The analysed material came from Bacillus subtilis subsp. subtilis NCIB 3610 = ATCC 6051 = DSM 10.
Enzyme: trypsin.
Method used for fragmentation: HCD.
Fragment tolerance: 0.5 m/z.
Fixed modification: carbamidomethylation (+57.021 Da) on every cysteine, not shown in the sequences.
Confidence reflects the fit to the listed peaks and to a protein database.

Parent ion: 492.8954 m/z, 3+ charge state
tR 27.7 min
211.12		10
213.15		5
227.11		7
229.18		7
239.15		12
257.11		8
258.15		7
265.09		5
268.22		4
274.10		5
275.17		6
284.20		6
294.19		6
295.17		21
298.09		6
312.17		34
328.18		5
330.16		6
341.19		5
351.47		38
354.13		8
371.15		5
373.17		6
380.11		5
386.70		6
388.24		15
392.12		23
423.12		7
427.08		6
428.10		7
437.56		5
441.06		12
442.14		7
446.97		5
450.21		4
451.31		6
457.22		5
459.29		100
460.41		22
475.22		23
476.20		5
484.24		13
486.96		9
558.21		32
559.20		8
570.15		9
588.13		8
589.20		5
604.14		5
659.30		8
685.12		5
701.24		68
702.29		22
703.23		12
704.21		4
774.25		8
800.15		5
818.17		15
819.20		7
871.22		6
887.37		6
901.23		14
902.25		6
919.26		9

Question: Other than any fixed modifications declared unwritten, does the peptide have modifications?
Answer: No, none.

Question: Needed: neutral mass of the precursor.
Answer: M = (m/z − 1.00728) × 3 = 1475.664 Da.

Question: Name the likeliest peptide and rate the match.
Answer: HTDSFDDTVANVR 99%

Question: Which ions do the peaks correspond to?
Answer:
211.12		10 [a2]
213.15		5 [unassigned]
227.11		7 [unassigned]
229.18		7 [unassigned]
239.15		12 [b2]
257.11		8 [y2-NH3]
258.15		7 [unassigned]
265.09		5 [unassigned]
268.22		4 [unassigned]
274.10		5 [y2]
275.17		6 [unassigned]
284.20		6 [unassigned]
294.19		6 [unassigned]
295.17		21 [unassigned]
298.09		6 [unassigned]
312.17		34 [unassigned]
328.18		5 [unassigned]
330.16		6 [y6++]
341.19		5 [unassigned]
351.47		38 [unassigned]
354.13		8 [b3]
371.15		5 [y3-NH3]
373.17		6 [unassigned]
380.11		5 [unassigned]
386.70		6 [unassigned]
388.24		15 [y3]
392.12		23 [unassigned]
423.12		7 [b4-H2O]
427.08		6 [unassigned]
428.10		7 [unassigned]
437.56		5 [unassigned]
441.06		12 [b4]
442.14		7 [unassigned]
446.97		5 [unassigned]
450.21		4 [unassigned]
451.31		6 [unassigned]
457.22		5 [unassigned]
459.29		100 [y4]
460.41		22 [y4 iso1]
475.22		23 [unassigned]
476.20		5 [unassigned]
484.24		13 [unassigned]
486.96		9 [precursor-H2O+++]
558.21		32 [y5]
559.20		8 [y5 iso1]
570.15		9 [b5-H2O]
588.13		8 [b5]
589.20		5 [unassigned]
604.14		5 [unassigned]
659.30		8 [y6]
685.12		5 [unassigned]
701.24		68 [unassigned]
702.29		22 [unassigned]
703.23		12 [unassigned]
704.21		4 [unassigned]
774.25		8 [y7]
800.15		5 [unassigned]
818.17		15 [b7]
819.20		7 [b7 iso1]
871.22		6 [unassigned]
887.37		6 [unassigned]
901.23		14 [b8-H2O]
902.25		6 [b8-H2O iso1]
919.26		9 [b8]

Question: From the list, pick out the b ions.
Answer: b2, b3, b4, b5, b7 and b8.

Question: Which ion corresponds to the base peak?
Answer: What appears at m/z 459.29 is y4, namely the last 4 residues (ANVR), charge 1+.

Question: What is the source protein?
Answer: Asparagine synthetase [glutamine-hydrolyzing] 3 (asnO, O05272), residues 231 to 243.

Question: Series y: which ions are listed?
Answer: y2, y3, y4, y5, y6 and y7.